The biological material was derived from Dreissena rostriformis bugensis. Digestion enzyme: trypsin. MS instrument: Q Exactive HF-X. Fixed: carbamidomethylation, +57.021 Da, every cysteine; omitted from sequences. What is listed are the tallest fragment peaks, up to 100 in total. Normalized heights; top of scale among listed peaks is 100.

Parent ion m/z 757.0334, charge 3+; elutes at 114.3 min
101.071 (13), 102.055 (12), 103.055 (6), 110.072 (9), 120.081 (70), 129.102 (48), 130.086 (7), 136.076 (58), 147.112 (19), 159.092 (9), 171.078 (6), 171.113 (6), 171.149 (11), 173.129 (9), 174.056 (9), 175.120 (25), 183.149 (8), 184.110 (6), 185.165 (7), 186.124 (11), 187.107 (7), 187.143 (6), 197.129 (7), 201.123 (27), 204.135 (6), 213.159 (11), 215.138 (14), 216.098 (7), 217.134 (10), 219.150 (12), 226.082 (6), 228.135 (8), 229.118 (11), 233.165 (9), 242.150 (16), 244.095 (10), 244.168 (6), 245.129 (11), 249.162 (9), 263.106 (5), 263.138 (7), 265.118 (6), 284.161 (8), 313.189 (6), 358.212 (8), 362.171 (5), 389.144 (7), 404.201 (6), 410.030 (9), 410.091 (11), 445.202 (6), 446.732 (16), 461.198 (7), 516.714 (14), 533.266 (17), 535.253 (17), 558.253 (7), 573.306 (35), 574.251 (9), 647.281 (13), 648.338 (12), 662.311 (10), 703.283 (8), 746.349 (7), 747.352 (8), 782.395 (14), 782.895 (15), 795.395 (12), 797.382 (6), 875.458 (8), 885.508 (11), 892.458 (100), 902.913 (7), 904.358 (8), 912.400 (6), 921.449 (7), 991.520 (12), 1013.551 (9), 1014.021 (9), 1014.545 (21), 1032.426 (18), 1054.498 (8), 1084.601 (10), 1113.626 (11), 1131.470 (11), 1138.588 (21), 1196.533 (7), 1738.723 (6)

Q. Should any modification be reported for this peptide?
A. Nope.

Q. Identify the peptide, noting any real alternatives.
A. GKGSDEESNQVFVPFLCEVK
Confidence in the match: near certain

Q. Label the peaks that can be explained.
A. imm(Q) = 101.071, imm(E) = 102.055, imm(F) = 120.081, y1-H2O = 129.102, y1-NH3 = 130.086, y1 = 147.112, b2 = 186.124, int PFL = 358.212, b5 = 445.202, y7²⁺ = 446.732, b10²⁺ = 516.714, y4 = 535.253, b6 = 574.251, int PFLCE = 647.281, y5 = 648.338, b7 = 703.283, int PFLCEV = 746.349, y6 = 795.395, y7 = 892.458, b9 = 904.358, y8 = 991.520, b10 = 1032.426, b11 = 1131.470, y9 = 1138.588

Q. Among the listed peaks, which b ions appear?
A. b2, b5, b6, b7, b9, b10 and b11.

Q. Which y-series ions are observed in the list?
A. y1, y4, y5, y6, y7, y8 and y9.

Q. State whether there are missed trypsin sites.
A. Yes: after K2 (1 in all).

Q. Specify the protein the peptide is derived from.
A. Phosphofurin acidic cluster sorting protein 2 (DPMN_088448, A0A9D4QWE5, Dreissena polymorpha), residues 638 to 657.